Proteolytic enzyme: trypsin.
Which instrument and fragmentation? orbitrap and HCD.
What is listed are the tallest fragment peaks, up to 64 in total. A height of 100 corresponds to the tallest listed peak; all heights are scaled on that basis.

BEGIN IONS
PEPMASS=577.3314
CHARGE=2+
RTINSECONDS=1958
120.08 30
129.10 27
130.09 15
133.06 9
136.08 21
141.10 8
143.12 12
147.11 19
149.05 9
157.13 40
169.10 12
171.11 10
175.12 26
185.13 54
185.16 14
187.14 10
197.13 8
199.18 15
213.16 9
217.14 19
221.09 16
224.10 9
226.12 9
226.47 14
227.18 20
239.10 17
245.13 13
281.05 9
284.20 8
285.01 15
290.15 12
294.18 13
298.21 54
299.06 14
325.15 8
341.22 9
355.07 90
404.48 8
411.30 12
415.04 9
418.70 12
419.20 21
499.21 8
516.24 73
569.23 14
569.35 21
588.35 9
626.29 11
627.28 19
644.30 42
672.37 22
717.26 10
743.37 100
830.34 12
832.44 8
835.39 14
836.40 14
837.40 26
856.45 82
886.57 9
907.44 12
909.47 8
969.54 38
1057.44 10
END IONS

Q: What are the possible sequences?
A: ALILVQPEDR
Confidence: very strong

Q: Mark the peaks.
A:
157.13,a2
175.12,y1
185.13,b2
185.16,internal LV-CO
199.18,internal LI-CO
213.16,internal LV
226.12,internal QP
227.18,internal LI
290.15,y2
298.21,b3
341.22,internal LVQ
411.30,b4
499.21,y4-NH3
516.24,y4
626.29,y5-H2O
627.28,y5-NH3
644.30,y5
743.37,y6
856.45,y7
969.54,y8

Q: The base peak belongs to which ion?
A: The peak at m/z 743.37 belongs to y6, i.e. the last 6 residues (VQPEDR), charge 1+.